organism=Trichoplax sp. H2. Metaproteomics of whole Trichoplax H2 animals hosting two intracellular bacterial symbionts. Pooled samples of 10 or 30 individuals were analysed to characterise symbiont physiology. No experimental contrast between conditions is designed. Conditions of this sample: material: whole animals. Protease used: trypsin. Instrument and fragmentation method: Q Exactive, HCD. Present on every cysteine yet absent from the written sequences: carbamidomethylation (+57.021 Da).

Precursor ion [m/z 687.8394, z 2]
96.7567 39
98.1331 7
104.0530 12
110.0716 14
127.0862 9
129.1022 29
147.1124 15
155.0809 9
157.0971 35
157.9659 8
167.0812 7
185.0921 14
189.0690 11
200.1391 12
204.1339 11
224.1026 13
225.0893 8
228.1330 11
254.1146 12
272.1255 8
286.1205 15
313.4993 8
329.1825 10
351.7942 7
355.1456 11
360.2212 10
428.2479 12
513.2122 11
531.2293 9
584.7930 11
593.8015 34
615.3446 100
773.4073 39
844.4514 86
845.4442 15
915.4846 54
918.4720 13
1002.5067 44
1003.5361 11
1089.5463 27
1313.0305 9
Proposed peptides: {"MGPSSAASAPTGNVK": 0.99}
Modifications: none
Calculated mass: 1373.6609 Da
Precursor mass error: +2.4 ppm
Explained intensity: 72%
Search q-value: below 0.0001
From protein: GTP-binding protein o-rab1 (TRIADDRAFT_49844, B3RKM7)
Location: 173-187
Peak identities:
147.1124: y1
360.2212: y3
615.3446: y6
773.4073: y8
844.4514: y9
915.4846: y10
1002.5067: y11
1089.5463: y12
593.8015: y13^2
189.0690: b2
286.1205: b3
531.2293: b6
129.1022: y1-H2O
584.7930: y13-H2O^2
355.1456: b4-H2O
513.2122: b6-H2O
127.0862: int. GP-CO
155.0809: int. GP
157.0971: int. PS-CO
167.0812: int. PS-H2O
185.0921: int. PS
104.0530: imm. M